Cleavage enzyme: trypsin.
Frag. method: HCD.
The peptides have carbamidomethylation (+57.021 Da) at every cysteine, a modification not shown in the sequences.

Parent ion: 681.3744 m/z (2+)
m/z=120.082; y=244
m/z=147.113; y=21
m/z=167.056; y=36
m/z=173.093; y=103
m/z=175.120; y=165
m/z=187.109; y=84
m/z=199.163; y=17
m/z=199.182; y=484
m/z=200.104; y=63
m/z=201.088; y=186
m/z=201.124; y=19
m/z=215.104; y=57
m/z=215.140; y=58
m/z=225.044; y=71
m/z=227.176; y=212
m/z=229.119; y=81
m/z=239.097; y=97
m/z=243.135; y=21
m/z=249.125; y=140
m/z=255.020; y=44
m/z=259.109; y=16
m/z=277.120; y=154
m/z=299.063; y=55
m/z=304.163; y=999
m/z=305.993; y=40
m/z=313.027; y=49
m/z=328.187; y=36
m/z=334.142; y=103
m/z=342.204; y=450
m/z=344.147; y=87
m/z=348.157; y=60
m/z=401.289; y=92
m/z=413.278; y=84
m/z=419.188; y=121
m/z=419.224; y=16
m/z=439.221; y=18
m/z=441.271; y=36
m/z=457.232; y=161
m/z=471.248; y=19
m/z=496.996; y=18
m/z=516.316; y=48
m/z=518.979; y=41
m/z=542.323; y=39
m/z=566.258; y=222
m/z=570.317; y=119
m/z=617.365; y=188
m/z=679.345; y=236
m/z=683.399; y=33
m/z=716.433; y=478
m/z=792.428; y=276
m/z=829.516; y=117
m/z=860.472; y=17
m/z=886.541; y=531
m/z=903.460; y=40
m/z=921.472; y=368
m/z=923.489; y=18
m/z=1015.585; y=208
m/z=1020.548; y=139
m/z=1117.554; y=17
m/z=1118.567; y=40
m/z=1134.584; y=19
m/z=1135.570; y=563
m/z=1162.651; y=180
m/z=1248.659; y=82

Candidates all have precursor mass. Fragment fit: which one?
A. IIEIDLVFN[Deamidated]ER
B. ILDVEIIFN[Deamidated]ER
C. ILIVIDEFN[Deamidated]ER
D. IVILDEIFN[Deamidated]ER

Select B (ILDVEIIFN[Deamidated]ER). Matched b and y ions: 7 for A, 15 for B, 8 for C and 7 for D.

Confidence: 99%
Interpreted peaks:
m/z 304.163: y(2)
m/z 1135.570: y(9)
m/z 199.182: a(2)
m/z 342.204: b(3)
m/z 921.472: y(7)
m/z 792.428: y(6)
m/z 120.082: F immonium
m/z 679.345: y(5)
m/z 566.258: y(4)
m/z 227.176: b(2)
m/z 175.120: y(1)
m/z 457.232: int. LDVE
m/z 1020.548: y(8)
m/z 419.188: y(3)
m/z 570.317: b(5)
m/z 344.147: int. DVE
m/z 187.109: int. DV-CO
m/z 413.278: a(4)
m/z 1248.659: y(10)
m/z 229.119: int. LD
m/z 215.140: int. EI-CO
m/z 215.104: int. DV
m/z 903.460: y(7)-H2O
m/z 542.323: a(5)
m/z 441.271: b(4)
m/z 328.187: int. LDV
m/z 683.399: b(6)
m/z 243.135: int. EI
m/z 201.124: int. LD-CO
m/z 1117.554: y(9)-H2O